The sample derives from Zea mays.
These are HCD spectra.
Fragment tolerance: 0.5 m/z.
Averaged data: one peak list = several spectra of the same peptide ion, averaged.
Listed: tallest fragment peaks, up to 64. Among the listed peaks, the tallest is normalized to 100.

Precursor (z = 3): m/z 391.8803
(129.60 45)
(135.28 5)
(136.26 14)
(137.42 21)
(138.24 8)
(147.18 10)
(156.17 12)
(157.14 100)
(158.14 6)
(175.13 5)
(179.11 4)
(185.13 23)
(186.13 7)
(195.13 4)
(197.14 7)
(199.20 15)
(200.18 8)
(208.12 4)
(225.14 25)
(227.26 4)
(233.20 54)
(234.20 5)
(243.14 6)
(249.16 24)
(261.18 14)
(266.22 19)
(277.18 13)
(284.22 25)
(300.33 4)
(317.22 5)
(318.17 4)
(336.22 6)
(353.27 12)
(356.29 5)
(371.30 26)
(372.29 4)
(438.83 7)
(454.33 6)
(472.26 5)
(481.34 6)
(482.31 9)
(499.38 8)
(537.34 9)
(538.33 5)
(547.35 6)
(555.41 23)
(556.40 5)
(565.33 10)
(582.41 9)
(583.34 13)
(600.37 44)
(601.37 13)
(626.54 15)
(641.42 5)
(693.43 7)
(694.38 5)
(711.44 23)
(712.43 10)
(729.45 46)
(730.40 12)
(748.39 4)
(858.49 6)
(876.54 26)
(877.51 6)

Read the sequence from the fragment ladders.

Precursor (3+) at m/z 391.8803: neutral mass 1172.619 Da.

Beginning at water plus a proton (19.018), read the y ions from the C-terminus:
y1 147.18: +128.16 = K/Q
y2 284.22: +137.04 = H
y3 371.30: +87.08 = S
y4 499.38: +128.08 = K/Q
y5 600.37: +100.99 = T
y6 729.45: +129.08 = E
y7 876.54: +147.09 = F
Difference between MH+ and the last y ion: 297.09 = an unread stretch

Putting the steps together: [297.09 Da]FET(K/Q)SH(K/Q). This is not a full sequence.

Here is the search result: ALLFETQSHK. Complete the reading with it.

The gap of 297.09 is ALL, calculated 297.205.
The whole peptide comes to 1172.619 Da, against 1172.619 measured.

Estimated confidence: near certain
Fragment annotation:
147.18 y1
284.22 y2
371.30 y3
499.38 y4
600.37 y5
729.45 y6
876.54 y7
438.83 y7^2
185.13 b2
266.22 y2-H2O
353.27 y3-H2O
481.34 y4-H2O
482.31 y4-NH3
582.41 y5-H2O
583.34 y5-NH3
711.44 y6-H2O
356.29 y6-H2O^2
858.49 y7-H2O
157.14 a2
372.29 y3 isotope
601.37 y5 isotope
712.43 y6-H2O isotope
730.40 y6 isotope
877.51 y7 isotope